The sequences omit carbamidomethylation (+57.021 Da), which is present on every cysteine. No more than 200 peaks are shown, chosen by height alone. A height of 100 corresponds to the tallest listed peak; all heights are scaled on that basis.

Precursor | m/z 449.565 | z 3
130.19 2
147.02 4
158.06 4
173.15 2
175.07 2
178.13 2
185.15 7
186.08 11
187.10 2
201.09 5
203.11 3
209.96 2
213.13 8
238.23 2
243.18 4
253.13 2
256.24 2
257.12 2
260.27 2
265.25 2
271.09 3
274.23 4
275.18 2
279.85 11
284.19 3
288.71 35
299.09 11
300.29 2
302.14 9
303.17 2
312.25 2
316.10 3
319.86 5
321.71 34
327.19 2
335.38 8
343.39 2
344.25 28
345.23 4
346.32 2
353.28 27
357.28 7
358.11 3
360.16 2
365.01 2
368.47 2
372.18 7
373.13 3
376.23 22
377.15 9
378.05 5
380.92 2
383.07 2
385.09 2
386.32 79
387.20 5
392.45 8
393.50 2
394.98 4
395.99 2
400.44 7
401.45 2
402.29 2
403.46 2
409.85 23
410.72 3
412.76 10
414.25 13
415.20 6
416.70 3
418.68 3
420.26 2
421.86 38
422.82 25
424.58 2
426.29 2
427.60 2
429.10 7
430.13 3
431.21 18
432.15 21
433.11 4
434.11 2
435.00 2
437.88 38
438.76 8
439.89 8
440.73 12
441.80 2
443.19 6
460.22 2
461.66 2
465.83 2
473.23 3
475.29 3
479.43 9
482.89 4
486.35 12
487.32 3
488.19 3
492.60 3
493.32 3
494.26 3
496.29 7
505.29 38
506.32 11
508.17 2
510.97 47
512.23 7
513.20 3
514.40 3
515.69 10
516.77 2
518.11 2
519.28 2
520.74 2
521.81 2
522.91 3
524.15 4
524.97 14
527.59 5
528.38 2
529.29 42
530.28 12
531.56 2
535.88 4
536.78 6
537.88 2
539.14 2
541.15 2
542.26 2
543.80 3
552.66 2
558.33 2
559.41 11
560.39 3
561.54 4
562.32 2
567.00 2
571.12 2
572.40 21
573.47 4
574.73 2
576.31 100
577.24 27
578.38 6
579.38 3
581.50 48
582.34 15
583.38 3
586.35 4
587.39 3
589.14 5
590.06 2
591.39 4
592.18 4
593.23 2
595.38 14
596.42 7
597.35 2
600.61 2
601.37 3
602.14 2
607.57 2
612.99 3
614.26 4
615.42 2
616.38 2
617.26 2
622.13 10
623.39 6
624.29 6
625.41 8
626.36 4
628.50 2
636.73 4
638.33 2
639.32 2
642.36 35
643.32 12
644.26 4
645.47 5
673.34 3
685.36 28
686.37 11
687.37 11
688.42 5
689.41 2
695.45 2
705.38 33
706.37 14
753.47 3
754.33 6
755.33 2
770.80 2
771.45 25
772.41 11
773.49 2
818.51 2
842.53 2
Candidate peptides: {"NALTELEAETQK": "secure"}
Modified residues: none
Calculated monoisotopic mass: 1345.6725 Da
Intensity explained: 46%
From protein: Proton pump-interactor 1 (CHLRE_03g194350v5, A0A2K3DYI3)
Position in protein: 214-225
Protein's organism: Chlamydomonas reinhardtii
Order not shown by the fragments: N1-A2, T4-E5, T10-K12
Labelled peaks: 376.23: y3 | 505.29: y4 | 576.31: y5 | 288.71: y5++ | 705.38: y6 | 353.28: y6++ | 818.51: y7 | 409.85: y7++ | 524.97: y9++ | 581.50: y10++ | 186.08: b2 | 529.29: b5 | 642.36: b6 | 321.71: b6++ | 771.45: b7 | 386.32: b7++ | 421.86: b8++ | 486.35: b9++ | 687.37: y6-H2O | 412.76: b8-H2O++ | 506.32: y4 iso1 | 530.28: b5 iso1 | 577.24: y5 iso1 | 643.32: b6 iso1 | 688.42: y6-H2O iso1 | 706.37: y6 iso1 | 772.41: b7 iso1

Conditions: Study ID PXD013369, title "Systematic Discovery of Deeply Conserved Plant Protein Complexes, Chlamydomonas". The biological material was derived from Chlamydomonas reinhardtii. The sample: run type: fraction series; strain: UTEX 2337 (cell wall-less); material: whole cells; extract: nuclear extract (CelLytic PN kit); method: size exclusion fractionation (BioSep-SEC-s4000), Orbitrap Fusion; fraction: 27. The protease here was trypsin. Low-resolution MS/MS; allow 0.5 m/z on fragment masses.